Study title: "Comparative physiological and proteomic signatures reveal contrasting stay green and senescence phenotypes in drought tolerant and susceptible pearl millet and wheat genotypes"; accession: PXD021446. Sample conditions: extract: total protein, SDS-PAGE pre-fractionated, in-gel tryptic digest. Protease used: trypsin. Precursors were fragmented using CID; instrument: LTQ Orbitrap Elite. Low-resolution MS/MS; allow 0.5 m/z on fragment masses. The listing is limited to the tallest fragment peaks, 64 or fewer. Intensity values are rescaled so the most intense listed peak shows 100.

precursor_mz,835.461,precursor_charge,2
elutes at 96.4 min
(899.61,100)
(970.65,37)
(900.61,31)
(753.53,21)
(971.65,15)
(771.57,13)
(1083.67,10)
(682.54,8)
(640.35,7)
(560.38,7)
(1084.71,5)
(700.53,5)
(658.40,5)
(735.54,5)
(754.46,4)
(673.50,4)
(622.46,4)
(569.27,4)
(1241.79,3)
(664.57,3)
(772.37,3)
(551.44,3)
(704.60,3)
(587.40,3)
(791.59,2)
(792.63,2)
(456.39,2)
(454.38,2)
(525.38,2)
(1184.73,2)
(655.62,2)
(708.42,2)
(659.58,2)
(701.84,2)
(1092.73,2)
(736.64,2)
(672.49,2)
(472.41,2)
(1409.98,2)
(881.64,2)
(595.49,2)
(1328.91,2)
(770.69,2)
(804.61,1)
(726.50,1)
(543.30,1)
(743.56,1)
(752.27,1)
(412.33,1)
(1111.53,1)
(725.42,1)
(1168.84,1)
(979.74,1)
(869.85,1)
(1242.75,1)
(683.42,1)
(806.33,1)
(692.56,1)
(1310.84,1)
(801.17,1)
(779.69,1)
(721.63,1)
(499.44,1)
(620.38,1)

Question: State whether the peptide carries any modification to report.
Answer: No modification to report.

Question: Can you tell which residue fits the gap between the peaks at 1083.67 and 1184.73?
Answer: The residue matching the gap of 101.06 is threonine (T), residue mass 101.05.

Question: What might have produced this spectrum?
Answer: LDLSGTLAPELGQLSR
Confidence in the match: secure, 99%

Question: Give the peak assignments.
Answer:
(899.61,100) y8
(970.65,37) y9
(900.61,31) y8 M+1
(753.53,21) b8-H2O
(971.65,15) y9 M+1
(771.57,13) b8
(1083.67,10) y10
(682.54,8) b7-H2O
(640.35,7) none
(560.38,7) y5
(1084.71,5) y10 M+1
(700.53,5) b7
(658.40,5) none
(735.54,5) none
(754.46,4) b8-H2O M+1
(673.50,4) y6
(622.46,4) none
(569.27,4) b6-H2O
(1241.79,3) y12
(664.57,3) none
(772.37,3) b8 M+1
(551.44,3) none
(704.60,3) none
(587.40,3) b6
(791.59,2) none
(792.63,2) none
(456.39,2) none
(454.38,2) none
(525.38,2) none
(1184.73,2) y11
(655.62,2) y6-H2O
(708.42,2) none
(659.58,2) none
(701.84,2) none
(1092.73,2) none
(736.64,2) none
(672.49,2) none
(472.41,2) none
(1409.98,2) none
(881.64,2) none
(595.49,2) none
(1328.91,2) none
(770.69,2) none
(804.61,1) none
(726.50,1) none
(543.30,1) none
(743.56,1) none
(752.27,1) none
(412.33,1) none
(1111.53,1) none
(725.42,1) none
(1168.84,1) none
(979.74,1) none
(869.85,1) none
(1242.75,1) y12 M+1
(683.42,1) b7-H2O M+1
(806.33,1) none
(692.56,1) none
(1310.84,1) none
(801.17,1) none
(779.69,1) none
(721.63,1) none
(499.44,1) none
(620.38,1) none

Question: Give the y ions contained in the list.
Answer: y5, y6, y8, y9, y10, y11 and y12.

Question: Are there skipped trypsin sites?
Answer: Count: 0.

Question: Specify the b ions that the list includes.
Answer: b6, b7 and b8.

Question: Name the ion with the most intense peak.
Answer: mz=899.61; ion=y8; description=the last 8 residues (PELGQLSR), charge 1+